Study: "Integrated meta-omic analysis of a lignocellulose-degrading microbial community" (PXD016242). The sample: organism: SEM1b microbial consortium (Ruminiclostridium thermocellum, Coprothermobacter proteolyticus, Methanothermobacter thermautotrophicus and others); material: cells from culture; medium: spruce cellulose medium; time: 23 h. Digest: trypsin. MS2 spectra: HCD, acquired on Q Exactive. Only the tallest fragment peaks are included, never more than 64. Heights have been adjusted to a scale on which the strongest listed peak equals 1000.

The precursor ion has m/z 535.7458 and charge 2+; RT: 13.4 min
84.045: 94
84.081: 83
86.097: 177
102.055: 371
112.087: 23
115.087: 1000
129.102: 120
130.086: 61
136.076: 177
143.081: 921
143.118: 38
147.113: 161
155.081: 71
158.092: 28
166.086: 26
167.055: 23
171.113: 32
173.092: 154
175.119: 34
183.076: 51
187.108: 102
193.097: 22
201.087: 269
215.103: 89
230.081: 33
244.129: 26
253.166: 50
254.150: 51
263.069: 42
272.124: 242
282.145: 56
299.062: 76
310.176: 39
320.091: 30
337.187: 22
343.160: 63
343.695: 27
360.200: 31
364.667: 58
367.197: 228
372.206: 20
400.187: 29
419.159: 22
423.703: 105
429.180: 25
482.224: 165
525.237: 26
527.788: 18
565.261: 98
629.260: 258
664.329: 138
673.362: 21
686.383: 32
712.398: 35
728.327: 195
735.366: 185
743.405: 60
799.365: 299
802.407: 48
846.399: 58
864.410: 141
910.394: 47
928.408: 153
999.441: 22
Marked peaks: {"147.113": "y1+", "310.176": "y2+", "367.197": "y3+", "482.224": "y4+", "629.260": "y5+", "728.327": "y6+", "364.667": "y6++", "799.365": "y7+", "400.187": "y7++", "928.408": "y8+", "999.441": "y9+", "143.081": "b2+", "272.124": "b3+", "343.160": "b4+", "129.102": "y1-H2O+", "130.086": "y1-NH3+", "565.261": "y5-CH4SO+", "664.329": "y6-CH4SO+", "735.366": "y7-CH4SO+", "864.410": "y8-CH4SO+", "910.394": "y8-H2O+", "115.087": "a2+", "244.129": "a3+", "143.118": "internal-AV-CO", "171.113": "internal-AV", "173.092": "internal-AE-CO", "183.076": "internal-AE-H2O", "201.087": "internal-AE", "263.069": "internal-M[Oxidation]D", "320.091": "internal-M[Oxidation]DG", "419.159": "internal-VM[Oxidation]DG", "84.045": "imm. E-H2O", "84.081": "imm. K-NH3", "102.055": "imm. E", "136.076": "imm. Y"}
Shortlist:
1. AAEAVM[Oxidation]DGYK (99%)
Modified residues: oxidation on M6
Molecular formula: C45H71N11O17S
Calculated monoisotopic mass: 1069.4750 Da
Matched intensity: 81%
Organism: Acetivibrio thermocellus
Neutral mass: 1069.477 Da